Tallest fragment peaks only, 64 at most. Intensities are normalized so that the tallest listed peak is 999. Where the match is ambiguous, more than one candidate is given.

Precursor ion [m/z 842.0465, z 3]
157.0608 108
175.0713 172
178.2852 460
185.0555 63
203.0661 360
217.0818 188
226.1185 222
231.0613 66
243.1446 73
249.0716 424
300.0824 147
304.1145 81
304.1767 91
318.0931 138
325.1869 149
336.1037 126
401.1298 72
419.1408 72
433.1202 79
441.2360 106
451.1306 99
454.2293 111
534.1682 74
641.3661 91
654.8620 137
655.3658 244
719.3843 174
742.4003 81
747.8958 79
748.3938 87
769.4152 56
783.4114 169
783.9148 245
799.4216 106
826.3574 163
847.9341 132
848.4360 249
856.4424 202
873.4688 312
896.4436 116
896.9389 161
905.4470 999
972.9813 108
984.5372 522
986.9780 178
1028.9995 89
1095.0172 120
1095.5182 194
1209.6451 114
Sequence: RFHTLSGGKPQVEGAEDYTDSDD (99%)
Calculated monoisotopic mass: 2523.1150 Da
Mass error: +1.1 ppm
Intensity explained: 81%
Species: Escherichia coli
Observed mass: 2523.118 Da
Order taken from the database: R1-F2, T4-L5, P10-Q11
Fragment matches: y2 at 249.0716; y3 at 336.1037; y4 at 451.1306; b2 at 304.1767; b3 at 441.2360; b5 at 655.3658; b6 at 742.4003; b7 at 799.4216; b8 at 856.4424; b9 at 984.5372; b11 at 1209.6451; b12++ at 654.8620; b13++ at 719.3843; b14++ at 747.8958; b15++ at 783.4114; b16++ at 847.9341; b17++ at 905.4470; b18++ at 986.9780; b20++ at 1095.0172; y2-H2O at 231.0613; y3-H2O at 318.0931; y4-H2O at 433.1202; y5-H2O at 534.1682; b17-H2O++ at 896.4436; b17-NH3++ at 896.9389; int(DS-CO) at 175.0713; int(DS-H2O) at 185.0555; int(DS) at 203.0661; int(TD) at 217.0818; int(PQ) at 226.1185; int(GGK) at 243.1446; int(TDS) at 304.1145; int(PQV) at 325.1869; int(TDSD) at 419.1408; int(PQVE) at 454.2293; b14++ isotope at 748.3938; b15++ isotope at 783.9148; b16++ isotope at 848.4360; b20++ isotope at 1095.5182

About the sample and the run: Sample organism: Escherichia coli. Digestion was done with trypsin. For these measurements the instrument was Orbitrap Fusion Lumos.